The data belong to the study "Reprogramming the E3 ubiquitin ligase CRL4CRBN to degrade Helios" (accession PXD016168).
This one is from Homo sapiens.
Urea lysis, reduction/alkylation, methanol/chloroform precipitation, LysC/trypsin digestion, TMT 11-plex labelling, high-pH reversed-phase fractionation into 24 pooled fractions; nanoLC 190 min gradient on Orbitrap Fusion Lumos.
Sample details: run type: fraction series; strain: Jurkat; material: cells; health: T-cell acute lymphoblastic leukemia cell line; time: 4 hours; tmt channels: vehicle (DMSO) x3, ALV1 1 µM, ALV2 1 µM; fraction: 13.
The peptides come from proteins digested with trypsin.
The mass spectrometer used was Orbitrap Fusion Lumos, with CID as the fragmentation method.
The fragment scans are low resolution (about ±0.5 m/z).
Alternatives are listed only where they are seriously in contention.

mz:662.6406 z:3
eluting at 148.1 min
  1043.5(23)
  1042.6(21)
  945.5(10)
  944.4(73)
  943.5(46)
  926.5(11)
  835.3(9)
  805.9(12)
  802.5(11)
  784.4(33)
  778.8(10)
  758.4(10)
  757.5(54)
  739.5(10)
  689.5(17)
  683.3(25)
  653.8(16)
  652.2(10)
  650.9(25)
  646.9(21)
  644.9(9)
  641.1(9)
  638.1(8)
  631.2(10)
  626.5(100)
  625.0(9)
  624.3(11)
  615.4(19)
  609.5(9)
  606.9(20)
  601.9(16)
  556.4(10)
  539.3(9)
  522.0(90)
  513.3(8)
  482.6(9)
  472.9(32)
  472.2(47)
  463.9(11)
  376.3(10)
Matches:
- [TMT6plex]-NINDAWVC[Carbamidomethyl]TN[Deamidated]DMFR	fair, 75%
Precursor neutral mass: 1984.900 Da
Peak assignments: 683.3 is y(5) | 784.4 is y(6) | 944.4 is y(7) | 472.9 is y(7)++ | 1043.5 is y(8) | 615.4 is y(9)++ | 650.9 is y(10)++ | 757.5 is b(5) | 943.5 is b(6) | 1042.6 is b(7) | 522.0 is b(7)++ | 601.9 is b(8)++ | 739.5 is b(5)-H2O | 926.5 is b(6)-NH3 | 758.4 is b(5) iso1 | 945.5 is y(7) iso1